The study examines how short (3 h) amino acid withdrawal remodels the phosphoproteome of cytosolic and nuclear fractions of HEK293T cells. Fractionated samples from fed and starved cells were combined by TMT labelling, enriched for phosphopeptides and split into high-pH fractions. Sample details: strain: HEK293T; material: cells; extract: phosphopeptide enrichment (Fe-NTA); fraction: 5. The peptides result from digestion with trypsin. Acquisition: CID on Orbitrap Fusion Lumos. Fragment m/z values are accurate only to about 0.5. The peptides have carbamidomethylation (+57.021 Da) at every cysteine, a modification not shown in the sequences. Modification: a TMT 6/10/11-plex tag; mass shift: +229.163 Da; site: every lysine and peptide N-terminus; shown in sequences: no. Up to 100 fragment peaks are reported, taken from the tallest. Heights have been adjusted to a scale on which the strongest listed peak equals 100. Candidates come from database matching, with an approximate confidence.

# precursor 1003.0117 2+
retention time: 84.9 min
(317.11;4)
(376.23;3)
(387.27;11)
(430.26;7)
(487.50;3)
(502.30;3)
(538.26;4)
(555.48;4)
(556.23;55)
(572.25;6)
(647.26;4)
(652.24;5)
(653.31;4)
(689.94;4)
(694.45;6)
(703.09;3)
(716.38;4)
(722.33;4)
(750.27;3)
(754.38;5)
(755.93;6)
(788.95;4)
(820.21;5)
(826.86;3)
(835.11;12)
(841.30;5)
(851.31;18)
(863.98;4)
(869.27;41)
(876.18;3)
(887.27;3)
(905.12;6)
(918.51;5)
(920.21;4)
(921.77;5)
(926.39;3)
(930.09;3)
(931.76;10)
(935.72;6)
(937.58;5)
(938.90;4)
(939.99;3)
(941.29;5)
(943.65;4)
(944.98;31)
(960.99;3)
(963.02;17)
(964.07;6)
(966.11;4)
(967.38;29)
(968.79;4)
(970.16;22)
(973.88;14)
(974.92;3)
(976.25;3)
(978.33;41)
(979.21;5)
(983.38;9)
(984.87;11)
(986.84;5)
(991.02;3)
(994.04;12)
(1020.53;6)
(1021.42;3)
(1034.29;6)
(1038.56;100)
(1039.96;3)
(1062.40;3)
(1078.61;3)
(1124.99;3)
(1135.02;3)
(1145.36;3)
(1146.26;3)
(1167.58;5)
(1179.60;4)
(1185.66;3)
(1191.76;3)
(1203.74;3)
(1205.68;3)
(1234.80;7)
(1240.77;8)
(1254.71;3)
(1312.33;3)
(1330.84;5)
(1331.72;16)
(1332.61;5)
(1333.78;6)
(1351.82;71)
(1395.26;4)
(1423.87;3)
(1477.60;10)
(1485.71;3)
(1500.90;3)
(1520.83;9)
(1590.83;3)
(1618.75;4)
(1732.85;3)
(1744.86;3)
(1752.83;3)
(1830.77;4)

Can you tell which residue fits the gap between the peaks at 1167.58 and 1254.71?
The step is 87.13; serine (S) has residue mass 87.03 and matches it.

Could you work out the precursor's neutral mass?
2004.009 Da, calculated as (m/z − 1.00728) × 2.

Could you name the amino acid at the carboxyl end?
Arginine, i.e. R.

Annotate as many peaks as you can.
317.11 b1 | 387.27 y3 | 430.26 b2 | 502.30 y4 | 556.23 b4-H3PO4 | 653.31 b5-H3PO4 | 716.38 y6 | 869.27 b7-H3PO4 | 967.38 b7 | 994.04 precursor-H2O^2+ | 1020.53 y9-H2O | 1021.42 y9-H2O isotope | 1038.56 y9 | 1167.58 y10 | 1254.71 y11 | 1333.78 y12-H2O | 1351.82 y12 | 1477.60 y14-H3PO4 | 1485.71 b12-H2O | 1520.83 b13-H3PO4 | 1590.83 y15-H3PO4 | 1618.75 b13 | 1732.85 b15-H3PO4

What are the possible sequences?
{"SLGS[Phospho]PSEPPQTLDLVR": "firm, 99%"}

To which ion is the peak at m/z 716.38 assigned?
Peak m/z 716.38 -> y6: the last 6 residues (TLDLVR), charge 1+.